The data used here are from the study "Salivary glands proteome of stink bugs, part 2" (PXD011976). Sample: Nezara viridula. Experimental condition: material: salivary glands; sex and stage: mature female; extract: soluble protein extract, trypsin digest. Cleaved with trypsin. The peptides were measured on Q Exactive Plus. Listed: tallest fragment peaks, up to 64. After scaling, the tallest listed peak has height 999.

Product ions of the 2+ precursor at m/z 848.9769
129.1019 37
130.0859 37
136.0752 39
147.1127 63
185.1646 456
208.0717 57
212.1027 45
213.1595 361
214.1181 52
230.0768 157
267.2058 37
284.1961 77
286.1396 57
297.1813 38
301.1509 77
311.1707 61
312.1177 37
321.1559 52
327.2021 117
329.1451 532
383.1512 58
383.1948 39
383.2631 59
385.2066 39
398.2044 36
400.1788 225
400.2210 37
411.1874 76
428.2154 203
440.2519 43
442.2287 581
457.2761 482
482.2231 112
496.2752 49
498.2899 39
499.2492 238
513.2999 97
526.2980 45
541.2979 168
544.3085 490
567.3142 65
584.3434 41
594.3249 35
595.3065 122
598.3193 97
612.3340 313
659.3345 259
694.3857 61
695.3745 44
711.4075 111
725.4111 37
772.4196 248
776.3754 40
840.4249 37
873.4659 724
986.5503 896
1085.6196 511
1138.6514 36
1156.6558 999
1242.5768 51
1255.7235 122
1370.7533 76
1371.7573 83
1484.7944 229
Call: IVNDVAVITLDSPNVK (confidence 0.99)
Chemical formula: C75H129N19O25 | Theoretical neutral mass: 1695.9407 Da | Share of listed intensity explained: 87%
Peaks accounted for:
129.1019 37 y1-H2O+
130.0859 37 y1-NH3+
136.0752 39 ?
147.1127 63 y1+
185.1646 456 a2+
208.0717 57 ?
212.1027 45 int(PN)
213.1595 361 b2+
214.1181 52 int(VN)
230.0768 157 int(ND)
267.2058 37 ?
284.1961 77 int(AVI)
286.1396 57 int(DVA)
297.1813 38 ?
301.1509 77 ?
311.1707 61 int(PNV)
312.1177 37 ?
321.1559 52 ?
327.2021 117 b3+
329.1451 532 int(VND)
383.1512 58 ?
383.1948 39 ?
383.2631 59 int(VAVI)
385.2066 39 int(DVAV)
398.2044 36 int(SPNV)
400.1788 225 int(NDVA)
400.2210 37 ?
411.1874 76 ?
428.2154 203 int(VNDV)
440.2519 43 y4-NH3+
442.2287 581 b4+
457.2761 482 y4+
482.2231 112 ?
496.2752 49 ?
498.2899 39 ?
499.2492 238 ?
513.2999 97 a5+
526.2980 45 y5-H2O+
541.2979 168 b5+
544.3085 490 y5+
567.3142 65 ?
584.3434 41 a6+
594.3249 35 b6-H2O+
595.3065 122 b6-NH3+
598.3193 97 ?
612.3340 313 b6+
659.3345 259 y6+
694.3857 61 ?
695.3745 44 ?
711.4075 111 b7+
725.4111 37 ?
772.4196 248 y7+
776.3754 40 ?
840.4249 37 ?
873.4659 724 y8+
986.5503 896 y9+
1085.6196 511 y10+
1138.6514 36 y11-H2O+
1156.6558 999 y11+
1242.5768 51 ?
1255.7235 122 y12+
1370.7533 76 y13+
1371.7573 83 y13+ iso1
1484.7944 229 y14+